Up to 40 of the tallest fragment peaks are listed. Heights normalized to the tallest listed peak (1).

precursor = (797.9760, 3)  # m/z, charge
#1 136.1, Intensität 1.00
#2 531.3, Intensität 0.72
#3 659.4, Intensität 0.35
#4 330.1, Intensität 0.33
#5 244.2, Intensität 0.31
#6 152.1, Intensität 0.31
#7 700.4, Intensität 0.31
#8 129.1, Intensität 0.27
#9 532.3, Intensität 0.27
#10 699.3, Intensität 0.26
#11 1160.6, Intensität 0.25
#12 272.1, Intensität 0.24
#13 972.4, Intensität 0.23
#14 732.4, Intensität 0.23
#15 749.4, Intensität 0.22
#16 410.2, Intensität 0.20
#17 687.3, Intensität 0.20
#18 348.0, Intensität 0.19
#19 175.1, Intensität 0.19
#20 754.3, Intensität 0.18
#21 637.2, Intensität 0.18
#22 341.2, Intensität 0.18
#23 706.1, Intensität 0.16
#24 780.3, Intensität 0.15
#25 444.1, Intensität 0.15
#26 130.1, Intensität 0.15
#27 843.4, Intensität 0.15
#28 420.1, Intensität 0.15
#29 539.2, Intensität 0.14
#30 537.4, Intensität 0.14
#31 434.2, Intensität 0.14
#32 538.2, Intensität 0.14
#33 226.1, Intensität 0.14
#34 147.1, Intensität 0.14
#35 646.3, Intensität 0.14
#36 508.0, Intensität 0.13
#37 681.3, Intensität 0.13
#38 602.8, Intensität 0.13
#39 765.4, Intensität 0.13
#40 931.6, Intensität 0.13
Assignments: 175.1 (y1 +R), 434.2 (y4 +TTG), 531.3 (y5 +P), 659.4 (y6 +K), 330.1 (y6++), 444.1 (y12+++), 272.1 (b2 +RD), 931.6 (b15++), 687.3 (b17+++ +PT), 843.4 (y8-H3PO4), 972.4 (y9-H3PO4), 537.4 (y10-H3PO4++), 1160.6 (y11-H3PO4), 780.3 (y15-H3PO4++), 341.2 (b3-H3PO4), 637.2 (b5-H3PO4), 129.1 (a1), 244.2 (a2), 765.4 (precursor-H3PO4+++)
Ranked matches:
1. RDS[Phospho]S[Phospho]ESQLASTES[Phospho]DKPTTGR 0.65
2. RDS[Phospho]SES[Phospho]QLASTES[Phospho]DKPTTGR 0.10
3. RDS[Phospho]S[Phospho]ESQLAST[Phospho]ESDKPTTGR 0.10
Organism: Mus musculus; Measured neutral mass: 2390.906 Da

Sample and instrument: Organism: Mus musculus. MS used: Orbitrap Fusion Lumos. Fragment m/z values are accurate only to about 0.5.